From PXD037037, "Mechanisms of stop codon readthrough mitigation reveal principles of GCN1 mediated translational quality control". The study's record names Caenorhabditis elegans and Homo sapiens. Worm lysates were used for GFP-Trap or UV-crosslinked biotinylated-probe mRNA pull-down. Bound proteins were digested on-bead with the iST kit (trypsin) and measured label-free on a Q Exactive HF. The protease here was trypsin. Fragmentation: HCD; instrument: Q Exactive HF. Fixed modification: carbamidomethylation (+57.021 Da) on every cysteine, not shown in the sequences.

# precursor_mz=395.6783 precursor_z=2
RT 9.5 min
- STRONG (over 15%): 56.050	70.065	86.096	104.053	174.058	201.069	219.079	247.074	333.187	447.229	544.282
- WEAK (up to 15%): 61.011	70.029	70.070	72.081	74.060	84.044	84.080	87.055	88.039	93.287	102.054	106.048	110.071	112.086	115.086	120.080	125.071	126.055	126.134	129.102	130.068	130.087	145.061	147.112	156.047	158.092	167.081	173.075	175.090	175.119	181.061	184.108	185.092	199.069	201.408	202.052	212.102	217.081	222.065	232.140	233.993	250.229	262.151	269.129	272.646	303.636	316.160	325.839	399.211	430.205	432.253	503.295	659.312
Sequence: MDPNTGR
Reliability: confident
PTMs: none
Precursor mass error: -2.4 ppm
Protein match: Heterogeneous nuclear ribonucleoprotein A/B (HNRNPAB, Q99729)
Residues: 102-108
Organism: Homo sapiens
Explained peaks: 70.065 = immonium P, 74.060 = immonium T, 87.055 = immonium N, 88.039 = immonium D, 104.053 = immonium M, 112.086 = immonium R-NH3, 158.092 = y1-NH3, 175.119 = y1, 184.108 = int. PN-CO, 212.102 = int. PN, 219.079 = a2, 232.140 = y2, 247.074 = b2, 272.646 = y5++, 316.160 = y3-NH3, 333.187 = y3, 430.205 = y4-NH3, 447.229 = y4, 544.282 = y5, 659.312 = y6